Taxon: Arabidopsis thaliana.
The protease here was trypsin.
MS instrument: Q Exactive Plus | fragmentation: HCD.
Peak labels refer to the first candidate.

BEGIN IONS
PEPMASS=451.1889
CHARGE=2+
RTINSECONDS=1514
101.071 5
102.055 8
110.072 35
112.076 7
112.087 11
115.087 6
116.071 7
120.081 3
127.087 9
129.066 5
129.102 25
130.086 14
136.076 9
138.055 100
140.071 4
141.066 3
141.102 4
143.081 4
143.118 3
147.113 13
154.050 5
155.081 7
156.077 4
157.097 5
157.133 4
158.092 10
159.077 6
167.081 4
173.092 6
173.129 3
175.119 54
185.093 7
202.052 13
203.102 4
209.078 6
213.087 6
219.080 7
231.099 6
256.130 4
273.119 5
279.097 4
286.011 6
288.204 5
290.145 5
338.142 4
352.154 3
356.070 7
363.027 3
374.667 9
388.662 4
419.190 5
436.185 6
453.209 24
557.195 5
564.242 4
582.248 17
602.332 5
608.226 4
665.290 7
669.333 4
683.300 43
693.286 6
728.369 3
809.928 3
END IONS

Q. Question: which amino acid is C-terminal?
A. R (arginine).

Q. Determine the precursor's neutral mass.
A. Mass (neutral) 900.363 Da, computed as (m/z − 1.00728) × 2.

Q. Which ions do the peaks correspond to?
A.
175.119: y1 +R
290.145: y2 +D
453.209: y3 +Y
582.248: y4 +E
683.300: y5 +T
219.080: b2 +AM[Oxidation]
158.092: y1-NH3
273.119: y2-NH3
436.185: y3-NH3
564.242: y4-H2O
665.290: y5-H2O
155.081: b2-CH4SO
256.130: b3-CH4SO
419.190: p-CH4SO(2+)
102.055: immonium E
112.087: immonium R-NH3
136.076: immonium Y

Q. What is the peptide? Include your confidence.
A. AM[Oxidation]TEYDR
Confidence: 0.99
Other candidates: -

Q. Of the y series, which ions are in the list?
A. y1, y2, y3, y4 and y5.